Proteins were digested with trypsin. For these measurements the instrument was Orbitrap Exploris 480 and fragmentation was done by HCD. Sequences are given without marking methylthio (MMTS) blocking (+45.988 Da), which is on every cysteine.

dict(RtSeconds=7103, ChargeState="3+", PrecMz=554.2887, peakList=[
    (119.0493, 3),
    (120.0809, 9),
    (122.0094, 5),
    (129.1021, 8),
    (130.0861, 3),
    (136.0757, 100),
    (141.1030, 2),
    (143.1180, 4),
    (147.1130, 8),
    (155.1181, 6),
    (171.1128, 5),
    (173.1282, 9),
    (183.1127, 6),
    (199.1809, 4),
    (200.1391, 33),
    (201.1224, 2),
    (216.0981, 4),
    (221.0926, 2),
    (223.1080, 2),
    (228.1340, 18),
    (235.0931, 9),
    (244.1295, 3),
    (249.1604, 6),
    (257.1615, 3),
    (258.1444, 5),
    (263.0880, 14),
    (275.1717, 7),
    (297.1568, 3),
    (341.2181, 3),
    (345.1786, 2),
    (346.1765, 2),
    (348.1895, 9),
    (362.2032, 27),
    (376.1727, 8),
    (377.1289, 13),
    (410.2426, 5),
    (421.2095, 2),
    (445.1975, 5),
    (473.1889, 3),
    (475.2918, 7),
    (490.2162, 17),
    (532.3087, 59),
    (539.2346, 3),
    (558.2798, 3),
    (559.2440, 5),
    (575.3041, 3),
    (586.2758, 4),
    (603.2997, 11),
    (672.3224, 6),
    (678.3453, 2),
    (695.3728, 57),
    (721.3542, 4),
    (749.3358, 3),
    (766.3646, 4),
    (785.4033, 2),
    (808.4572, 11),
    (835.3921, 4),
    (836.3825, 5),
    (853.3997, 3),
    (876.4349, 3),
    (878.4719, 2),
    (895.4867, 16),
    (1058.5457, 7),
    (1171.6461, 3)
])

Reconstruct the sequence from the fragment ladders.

Precursor (3+) at m/z 554.2887: neutral mass 1659.844 Da.

Reading the y ions from the C-terminus, with water plus a proton (19.018) as the start:
y1 147.1130: +128.0952 = K
y2 275.1717: +128.0587 = Q
y3 362.2032: +87.0315 = S
y4 475.2918: +113.0886 = L/I
y5 532.3087: +57.0169 = G
y6 695.3728: +163.0641 = Y
y7 808.4572: +113.0844 = L/I
y8 895.4867: +87.0295 = S
y9 1058.5457: +163.0590 = Y
y10 1171.6461: +113.1004 = L/I
What is left from the last y ion to MH+: 489.21 = a gap (residues unknown)

b series | from N-terminus | start H+ (1.007):
b2 228.1340: +227.1267 = possibly A + R, or L/I + N, or Q + V (order not shown)
b3 377.1289: +148.9949 = C(+45.99)
b4 490.2162: +113.0873 = L/I
b5 603.2997: +113.0835 = L/I
b6 766.3646: +163.0649 = Y
b7 853.3997: +87.0351 = S

That gives (227.1267 Da)CLLYSLYGLSQK; these steps do not settle the rest. I and L are not distinguished.

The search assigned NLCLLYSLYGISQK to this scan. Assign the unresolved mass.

NL weighs 227.127, for the gap of 227.1267.
Total: 1659.836 Da calculated, 1659.844 Da from the precursor.

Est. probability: 0.99
Marked peaks: 147.1130 y1, 275.1717 y2, 362.2032 y3, 475.2918 y4, 532.3087 y5, 695.3728 y6, 348.1895 y6++, 808.4572 y7, 895.4867 y8, 1058.5457 y9, 1171.6461 y10, 228.1340 b2, 377.1289 b3, 490.2162 b4, 603.2997 b5, 766.3646 b6, 853.3997 b7, 129.1021 y1-H2O, 130.0861 y1-NH3, 257.1615 y2-H2O, 258.1444 y2-NH3, 345.1786 y3-NH3, 678.3453 y6-NH3, 878.4719 y8-NH3, 473.1889 b4-NH3, 586.2758 b5-NH3, 749.3358 b6-NH3, 835.3921 b7-H2O, 200.1391 a2, 575.3041 a5, 143.1180 int(GI-CO), 171.1128 int(GI), 173.1282 int(SL-CO), 183.1127 int(SL-H2O), 201.1224 int(SL), 216.0981 int(SQ), 221.0926 int(YG), 235.0931 int(LC-CO), 263.0880 int(LC), 376.1727 int(LCL), 421.2095 int(SLYG), 539.2346 int(CLLY), 136.0757 immonium Y